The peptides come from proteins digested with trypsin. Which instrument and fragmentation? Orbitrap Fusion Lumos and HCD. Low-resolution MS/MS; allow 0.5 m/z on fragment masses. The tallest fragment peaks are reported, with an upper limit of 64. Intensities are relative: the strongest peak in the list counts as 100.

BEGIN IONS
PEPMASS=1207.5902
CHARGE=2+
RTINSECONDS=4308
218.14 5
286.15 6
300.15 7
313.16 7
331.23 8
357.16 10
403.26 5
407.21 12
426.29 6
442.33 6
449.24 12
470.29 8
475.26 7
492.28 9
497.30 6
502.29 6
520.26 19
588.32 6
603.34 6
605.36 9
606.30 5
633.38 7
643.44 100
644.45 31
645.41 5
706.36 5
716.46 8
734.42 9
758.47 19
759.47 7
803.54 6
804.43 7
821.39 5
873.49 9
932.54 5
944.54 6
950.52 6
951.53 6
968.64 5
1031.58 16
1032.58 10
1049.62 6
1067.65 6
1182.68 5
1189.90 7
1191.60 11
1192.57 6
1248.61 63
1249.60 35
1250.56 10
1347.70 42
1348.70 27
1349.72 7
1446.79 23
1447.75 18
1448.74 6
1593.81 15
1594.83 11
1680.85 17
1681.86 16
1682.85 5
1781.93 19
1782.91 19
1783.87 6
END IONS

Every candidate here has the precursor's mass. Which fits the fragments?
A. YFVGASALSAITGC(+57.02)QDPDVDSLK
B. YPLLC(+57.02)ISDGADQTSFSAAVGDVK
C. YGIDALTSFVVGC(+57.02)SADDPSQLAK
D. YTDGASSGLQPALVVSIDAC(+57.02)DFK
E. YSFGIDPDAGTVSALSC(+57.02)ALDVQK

C fits best.

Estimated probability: 99%
Peaks accounted for: y2 (218.14) | y3 (331.23) | y6 (643.44) | y7 (758.47) | y8 (873.49) | y9 (944.54) | y10 (1031.58) | y11 (1191.60) | y12 (1248.61) | y13 (1347.70) | y14 (1446.79) | y15 (1593.81) | y16 (1680.85) | y17 (1781.93) | b4 (449.24) | b5 (520.26) | b6 (633.38) | b7 (734.42) | b8 (821.39) | b9 (968.64) | b10 (1067.65) | y4-NH3 (442.33) | b5-H2O (502.29) | b7-H2O (716.46) | b8-H2O (803.54) | b8-NH3 (804.43) | b9-H2O (950.52) | b10-H2O (1049.62) | a5 (492.28) | a6 (605.36) | a7 (706.36) | y6 isotope (644.45) | y7 isotope (759.47) | y10 isotope (1032.58) | y11 isotope (1192.57) | y12 isotope (1249.60) | y13 isotope (1348.70) | y14 isotope (1447.75) | y15 isotope (1594.83) | y16 isotope (1681.86) | y17 isotope (1782.91)